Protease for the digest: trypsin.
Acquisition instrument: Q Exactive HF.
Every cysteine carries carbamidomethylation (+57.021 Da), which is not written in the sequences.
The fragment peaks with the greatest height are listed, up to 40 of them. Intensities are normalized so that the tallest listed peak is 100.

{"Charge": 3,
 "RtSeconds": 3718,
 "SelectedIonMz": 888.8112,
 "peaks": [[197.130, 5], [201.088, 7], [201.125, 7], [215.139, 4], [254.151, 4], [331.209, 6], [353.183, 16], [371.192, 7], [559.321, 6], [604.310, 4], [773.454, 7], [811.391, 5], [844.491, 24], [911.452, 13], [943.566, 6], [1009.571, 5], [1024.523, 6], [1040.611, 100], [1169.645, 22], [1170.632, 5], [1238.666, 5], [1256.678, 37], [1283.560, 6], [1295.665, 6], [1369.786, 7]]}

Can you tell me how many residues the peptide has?
Peptide length = 25 residues.

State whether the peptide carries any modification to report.
No, nothing to report.

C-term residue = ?
It is arginine (R).

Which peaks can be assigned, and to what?
331.209 y(3) +GVR, 559.321 y(5) +VE, 773.454 y(7) +TI, 844.491 y(8) +A, 943.566 y(9) +V, 1040.611 y(10) +P, 1169.645 y(11) +E, 1256.678 y(12) +S, 1369.786 y(13) +L, 371.192 b(3) +EIQ, 911.452 b(8), 1024.523 b(9) +I, 1295.665 b(12) +AEA, 1238.666 y(12)-H2O, 353.183 b(3)-H2O, 215.139 a(2), 197.130 internal PV, 201.088 internal AE, 201.125 internal LS

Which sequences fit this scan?
EIQINQGQIAEALSEPVATIVEGVR
How sure: near certain, 99%
Competing matches: nothing close

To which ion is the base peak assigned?
m/z 1040.611 = y(10); the last 10 residues (PVATIVEGVR), charge 1+.

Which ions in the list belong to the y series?
y3, y5, y7, y8, y9, y10, y11, y12 and y13.

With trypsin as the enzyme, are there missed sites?
Missed cleavages: none.

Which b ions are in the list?
b3, b8, b9 and b12.